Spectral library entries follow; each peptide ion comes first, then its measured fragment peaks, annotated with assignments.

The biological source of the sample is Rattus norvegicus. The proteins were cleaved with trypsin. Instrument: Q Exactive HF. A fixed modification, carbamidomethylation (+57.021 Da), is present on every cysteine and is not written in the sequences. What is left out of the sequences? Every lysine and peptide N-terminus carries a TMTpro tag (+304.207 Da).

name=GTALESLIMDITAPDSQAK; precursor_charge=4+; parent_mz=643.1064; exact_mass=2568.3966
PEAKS
120.081 [4.3]
181.061 [5.7]
185.092 [5.3] [internal PD-CO]
197.128 [3.4]
199.071 [8.1]
201.123 [8.6] [internal SL]
213.087 [17.1] [internal PD]
216.098 [4.0] [internal SQ]
229.118 [3.9] [internal DI]
230.170 [3.1]
247.075 [8.7] [internal MD]
268.165 [3.2]
282.108 [4.0] [internal PDS-H2O]
299.135 [4.6]
300.119 [8.0] [internal PDS]
305.214 [3.5] [tag ion]
312.155 [18.1] [internal LES-H2O]
317.145 [4.6]
330.166 [6.4] [internal LES]
348.256 [3.4]
360.159 [12.2] [internal IMD]
383.192 [6.3]
401.149 [4.2]
410.167 [6.0]
419.159 [3.1]
428.177 [8.1] [internal PDSQ]
443.196 [7.4]
451.320 [52.8] [y1]
463.283 [5.8] [b2]
466.261 [4.9] [y6-H2O++]
499.215 [5.0] [internal PDSQA]
514.233 [5.0]
521.354 [4.1]
522.357 [60.8] [y2]
532.244 [4.3]
533.317 [3.3]
534.320 [53.7] [b3]
619.409 [3.1] [a4]
632.405 [4.8] [y3-H2O]
633.389 [7.6] [y3-NH3]
646.401 [3.1]
647.404 [60.0] [b4]
650.415 [10.1] [y3]
654.378 [4.6]
660.426 [4.7]
720.421 [4.7] [y4-NH3]
737.447 [18.2] [y4]
776.447 [46.9] [b5]
844.466 [3.9]
845.468 [100.0] [b6-H2O]
852.474 [11.7] [y5]
862.476 [3.2]
863.478 [70.4] [b6]
914.490 [3.5]
931.515 [5.1] [y6-H2O]
932.502 [6.3] [y6-NH3]
949.526 [83.6] [y6]
958.552 [35.8] [b7-H2O]
976.563 [38.7] [b7]
1020.563 [15.5] [y7]
1089.647 [15.8] [b8]
1121.612 [5.3] [y8]
1335.715 [6.1] [b10]
1927.051 [3.2]
//
Probability: 0.99

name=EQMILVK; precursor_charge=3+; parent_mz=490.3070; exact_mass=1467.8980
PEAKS
110.071 [9.6]
120.081 [7.8]
136.076 [5.3]
143.118 [4.0]
159.092 [3.9]
185.165 [7.5]
199.181 [3.8]
203.066 [3.5]
230.170 [8.1]
232.177 [3.8]
233.180 [6.6]
271.177 [2.6]
281.662 [3.3]
305.215 [14.9] [tag ion]
319.679 [2.8]
323.225 [7.6]
348.257 [7.0]
376.252 [2.7]
388.288 [5.1]
392.246 [2.4]
404.281 [7.3]
418.299 [4.7]
419.258 [2.3]
433.274 [15.6]
434.256 [16.3] [b1]
440.283 [7.7]
450.317 [7.2]
451.285 [5.5]
451.320 [78.0] [y1]
476.316 [2.6]
504.310 [25.1]
508.341 [68.1]
517.367 [2.7]
534.320 [5.9] [a2]
541.347 [2.7]
549.386 [5.7]
550.388 [47.5] [y2]
561.312 [8.9]
562.316 [80.9] [b2]
575.383 [4.5]
603.379 [27.3]
621.426 [18.4]
662.469 [3.6]
663.473 [30.2] [y3]
664.359 [2.3]
665.361 [19.5] [a3]
692.354 [10.6]
693.356 [100.0] [b3]
704.428 [2.3]
705.431 [3.7]
732.421 [33.0]
733.424 [49.7]
735.514 [2.5]
776.555 [2.4] [y4]
778.444 [6.2] [a4]
805.437 [4.0]
806.440 [32.6] [b4]
845.504 [5.3]
846.507 [13.0]
919.524 [5.6] [b5]
982.617 [2.4]
1009.615 [28.5]
1109.680 [2.7]
1467.868 [2.7]
//
Probability: 0.99

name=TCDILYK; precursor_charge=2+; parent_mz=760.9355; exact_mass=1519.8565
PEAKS
110.071 [1.4]
174.153 [1.2]
179.170 [1.8]
230.170 [9.3]
232.177 [2.4]
233.180 [7.2]
305.215 [7.0] [tag ion]
323.225 [2.9]
362.236 [1.8]
378.267 [1.7] [a1]
388.288 [3.2]
389.149 [2.0] [internal CDI]
406.262 [7.6] [b1]
451.320 [20.3] [y1]
457.257 [1.2]
520.181 [1.1]
538.297 [1.3] [a2]
548.373 [11.8]
566.293 [2.5] [b2]
584.302 [1.1]
614.383 [23.7] [y2]
635.405 [1.0]
679.414 [1.1]
680.318 [1.1]
681.320 [41.5] [b3]
683.426 [1.2]
693.372 [1.8]
718.354 [1.1]
722.369 [1.0]
727.468 [17.5] [y3]
746.351 [1.0]
750.366 [1.1]
751.930 [3.2] [prec-H2O++]
766.408 [5.0] [a4]
794.403 [26.7] [b4]
840.551 [13.7] [y4]
879.491 [4.1] [a5]
907.487 [32.2] [b5]
943.480 [1.0]
955.578 [4.0] [y5]
978.550 [1.2]
1042.555 [5.3] [a6]
1055.519 [2.0]
1070.552 [16.6] [b6]
1088.561 [2.2]
1115.611 [7.3] [y6]
1127.553 [2.3]
1134.575 [2.1]
1200.589 [1.1]
1216.657 [6.1]
1288.692 [6.3]
1291.702 [5.2]
1315.707 [1.1]
1330.703 [1.1]
1333.710 [1.2]
1341.719 [1.8]
1342.710 [5.7]
1345.722 [5.8]
1359.726 [80.0]
1363.739 [69.4]
1391.735 [2.0]
1520.864 [100.0] [prec]
//
Probability: 0.99

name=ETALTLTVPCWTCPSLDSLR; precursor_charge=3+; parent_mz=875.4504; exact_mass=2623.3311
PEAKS
110.071 [6.6]
115.087 [3.8]
120.081 [10.6]
136.076 [5.5]
159.092 [5.3] [Imm-W]
175.119 [6.1] [y1]
187.144 [7.5] [internal LT-CO]
197.129 [8.6] [internal VP]
215.139 [4.2] [internal LT]
227.103 [3.8]
230.096 [6.7] [internal PC-CO]
230.170 [3.9]
233.181 [2.4]
258.091 [17.6] [internal PC]
284.126 [3.2]
298.177 [17.8] [internal TVP]
305.215 [5.5] [tag ion]
323.226 [5.2]
348.257 [7.7]
353.161 [2.3]
375.235 [13.5] [y3]
418.299 [2.5]
434.258 [5.1] [b1]
444.170 [4.0] [internal PCW]
451.320 [17.1]
490.264 [2.7] [y4]
535.306 [6.1] [b2]
545.218 [2.9] [internal PCWT]
606.343 [35.3] [b3]
637.400 [7.1]
691.432 [4.0] [a4]
719.427 [60.4] [b4]
748.453 [3.9]
768.440 [4.2]
776.445 [3.4]
787.432 [31.4] [y7]
792.405 [5.0]
802.464 [30.2] [b5-H2O]
819.490 [5.7]
820.475 [50.2] [b5]
855.465 [4.1]
887.553 [2.8]
890.528 [10.1]
897.483 [3.3]
915.548 [9.4] [b6-H2O]
933.559 [8.4] [b6]
947.462 [18.1] [y8]
947.549 [11.4]
998.586 [8.7]
1016.597 [46.2] [b7-H2O]
1034.607 [15.3] [b7]
1048.510 [23.2] [y9]
1083.577 [7.4]
1115.665 [9.6] [b8-H2O]
1173.647 [2.8]
1182.645 [2.8]
1216.577 [3.2] [y10-H2O]
1234.589 [20.3] [y10]
1394.620 [8.5] [y11]
1400.661 [3.2]
1473.656 [8.3] [y12-H2O]
1491.674 [100.0] [y12]
1590.735 [3.1] [y13]
1749.871 [4.2]
//
Probability: 0.99

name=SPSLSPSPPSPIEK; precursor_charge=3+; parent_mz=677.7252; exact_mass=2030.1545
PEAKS
110.071 [31.4]
120.081 [9.9]
136.076 [6.4]
157.097 [8.8] [internal PS-CO]
167.082 [8.2] [internal PS-H2O]
169.134 [3.8]
175.119 [11.4]
183.149 [9.6] [internal PI-CO]
185.092 [10.2] [internal PS]
195.113 [5.2] [internal PP]
197.129 [4.7]
211.144 [3.8] [internal PI]
230.170 [12.8]
232.177 [4.1]
233.180 [8.7]
254.149 [4.0]
264.135 [3.8] [internal PSP-H2O]
282.145 [16.4] [internal PSP]
288.203 [5.9]
305.215 [19.9] [tag ion]
323.225 [32.5]
348.257 [6.3]
388.289 [9.8]
392.247 [28.7] [b1]
418.299 [3.9]
440.283 [7.7]
451.320 [40.5] [y1]
492.291 [3.4]
531.289 [6.5]
548.376 [7.1]
558.322 [5.6] [b3-H2O]
562.353 [5.6] [y2-H2O]
564.403 [3.6]
576.332 [16.6] [b3]
580.362 [34.7] [y2]
605.324 [6.2]
660.331 [7.5]
661.345 [3.9]
661.421 [10.8] [a4]
671.407 [4.3] [b4-H2O]
689.416 [27.8] [b4]
693.447 [11.7] [y3]
748.455 [6.0] [a5]
758.437 [20.0] [b5-H2O]
773.416 [10.7]
776.448 [52.0] [b5]
790.500 [58.1] [y4]
859.523 [4.6] [y5-H2O]
877.533 [17.1] [y5]
884.448 [4.1]
901.477 [8.4]
911.504 [24.1]
932.538 [9.9] [a7]
942.521 [12.8] [b7-H2O]
960.533 [32.5] [b7]
974.585 [31.5] [y6]
1012.510 [5.6]
1029.534 [5.2]
1040.576 [3.8]
1071.638 [100.0] [y7]
1087.518 [3.4]
1193.620 [4.9]
1326.756 [6.2]
2032.121 [32.8]
//
Probability: 0.99

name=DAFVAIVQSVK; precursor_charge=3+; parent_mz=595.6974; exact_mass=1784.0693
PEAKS
110.071 [8.7]
117.102 [1.4]
120.081 [13.4] [Imm-F]
136.076 [2.8]
157.134 [1.7] [internal AI-CO]
159.092 [1.6]
175.119 [1.3]
185.128 [1.1] [internal AI]
185.165 [2.0]
198.087 [2.5] [internal QS-H2O]
211.108 [1.2]
216.098 [1.5] [internal QS]
228.134 [4.1] [internal VQ]
230.170 [3.0]
233.180 [2.3]
297.156 [3.3]
305.215 [3.8] [tag ion]
323.225 [1.4]
348.257 [3.8]
388.288 [2.0]
398.183 [1.4]
420.241 [3.8] [b1]
440.283 [1.7]
450.317 [2.1]
451.320 [38.7] [y1]
491.279 [7.8] [b2]
508.342 [3.0]
531.253 [2.1]
550.389 [16.1] [y2]
555.359 [1.7]
605.395 [7.3]
610.353 [2.6] [a3]
619.410 [2.0] [y3-H2O]
636.418 [1.3]
637.346 [1.9]
637.421 [29.7] [y3]
638.347 [47.4] [b3]
702.425 [1.5]
709.421 [3.0] [a4]
730.443 [1.3]
736.414 [1.7]
737.416 [54.5] [b4]
747.469 [8.1] [y4-H2O]
748.453 [9.4] [y4-NH3]
765.479 [15.1] [y4]
780.458 [2.3] [a5]
807.451 [3.8]
808.453 [100.0] [b5]
829.510 [1.3]
846.535 [1.1] [y5-H2O]
849.496 [2.1]
864.548 [6.4] [y5]
893.541 [2.3] [a6]
921.537 [24.2] [b6]
996.530 [5.8]
1012.550 [1.7]
1020.606 [4.5] [b7]
1150.605 [2.5]
1222.687 [4.0]
1269.678 [2.5]
1293.724 [8.6]
1297.671 [1.5]
1369.711 [1.3]
1566.805 [1.1]
//
Probability: 0.99